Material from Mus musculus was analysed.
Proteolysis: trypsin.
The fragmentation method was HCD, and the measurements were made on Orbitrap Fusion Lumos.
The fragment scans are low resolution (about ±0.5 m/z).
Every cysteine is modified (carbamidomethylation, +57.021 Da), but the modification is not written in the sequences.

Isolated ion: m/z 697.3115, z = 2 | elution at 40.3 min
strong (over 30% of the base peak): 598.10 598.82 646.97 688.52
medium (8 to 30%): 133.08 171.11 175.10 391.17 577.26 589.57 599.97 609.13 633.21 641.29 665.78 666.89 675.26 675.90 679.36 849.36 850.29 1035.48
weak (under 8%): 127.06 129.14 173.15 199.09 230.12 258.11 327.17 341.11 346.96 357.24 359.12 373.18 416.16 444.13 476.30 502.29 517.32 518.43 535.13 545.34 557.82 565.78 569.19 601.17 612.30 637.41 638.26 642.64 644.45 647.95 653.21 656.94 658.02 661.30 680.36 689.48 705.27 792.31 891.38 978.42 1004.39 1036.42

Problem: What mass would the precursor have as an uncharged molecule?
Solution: M = (m/z − 1.00728) × 2 = 1392.608 Da.

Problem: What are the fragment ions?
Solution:
ion	m/z
a2	171.11
y1	175.10
b2	199.09
b3-H2O	341.11
b3	359.12
b4	416.16
y3	476.30
y9++	518.43
y4	577.26
y10++	598.10
y11++	646.97
parent-H2O++	688.52
y5	705.27
y6	792.31
y7	849.36
y7 isotope	850.29
y8	978.42
y9	1035.48
y9 isotope	1036.42

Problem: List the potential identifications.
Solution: {"TPCGEGSKTWDR": "firm"}

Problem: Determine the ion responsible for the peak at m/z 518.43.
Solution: That peak, m/z 518.43, is y9++: the last 9 residues (GEGSKTWDR), charge 2+.

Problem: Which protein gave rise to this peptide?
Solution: Small ribosomal subunit protein uS10 (Rps20, P60867), residues 68 to 79.

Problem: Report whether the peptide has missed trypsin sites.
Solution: 1 found, after K8.

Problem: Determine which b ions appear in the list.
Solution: b2, b3 and b4.